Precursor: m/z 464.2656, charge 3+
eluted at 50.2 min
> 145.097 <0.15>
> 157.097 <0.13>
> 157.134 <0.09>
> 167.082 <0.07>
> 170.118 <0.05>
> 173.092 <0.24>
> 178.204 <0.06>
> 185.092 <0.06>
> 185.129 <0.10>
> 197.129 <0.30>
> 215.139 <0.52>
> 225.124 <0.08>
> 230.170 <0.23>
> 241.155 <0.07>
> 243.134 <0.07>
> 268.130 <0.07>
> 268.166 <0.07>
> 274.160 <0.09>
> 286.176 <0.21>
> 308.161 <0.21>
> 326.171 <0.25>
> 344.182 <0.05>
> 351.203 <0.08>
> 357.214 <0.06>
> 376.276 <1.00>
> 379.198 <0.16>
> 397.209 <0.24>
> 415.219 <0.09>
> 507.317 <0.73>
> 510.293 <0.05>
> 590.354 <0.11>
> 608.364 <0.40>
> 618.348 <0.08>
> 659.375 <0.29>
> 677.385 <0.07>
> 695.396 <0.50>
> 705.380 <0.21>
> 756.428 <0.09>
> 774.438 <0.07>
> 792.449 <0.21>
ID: EITALAPSTMK(+229.16)
Assignment confidence: 99%
Elemental formula: C58[13C]4H108N13[15N]O19S; Monoisotopic mass: 1389.7740 Da; Backbone bonds with an ion: 8 of 10; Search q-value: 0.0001; Precursor neutral mass: 1389.775 Da
Peaks accounted for:
m/z 145.097: int TA-CO
m/z 157.097: int PS-CO
m/z 157.134: int AL-CO
m/z 167.082: int PS-H2O
m/z 173.092: int TA
m/z 185.092: int PS
m/z 185.129: int AL
m/z 215.139: a2
m/z 225.124: b2-H2O
m/z 230.170: whole tag
m/z 243.134: b2
m/z 268.166: int ITA-H2O
m/z 286.176: int ITA
m/z 326.171: b3-H2O
m/z 344.182: b3
m/z 357.214: int TALA
m/z 376.276: y1
m/z 397.209: b4-H2O
m/z 415.219: b4
m/z 507.317: y2
m/z 510.293: b5-H2O
m/z 590.354: y3-H2O
m/z 608.364: y3
m/z 677.385: y4-H2O
m/z 695.396: y4
m/z 774.438: y5-H2O
m/z 792.449: y5

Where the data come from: The sample is from Mus musculus. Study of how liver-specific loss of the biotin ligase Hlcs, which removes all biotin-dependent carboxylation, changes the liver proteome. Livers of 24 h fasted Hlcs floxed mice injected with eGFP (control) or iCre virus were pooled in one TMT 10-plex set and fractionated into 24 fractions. Sample conditions: run type: fraction series; material: liver; genotype: Hlcs floxed; time: 24 h fasted; tmt mix: eGFP-injected control and iCre-injected Hlcs liver knockout; fraction: 15. The proteins were cleaved with trypsin. Fragmentation was carried out by HCD, with Orbitrap Fusion Lumos as the instrument.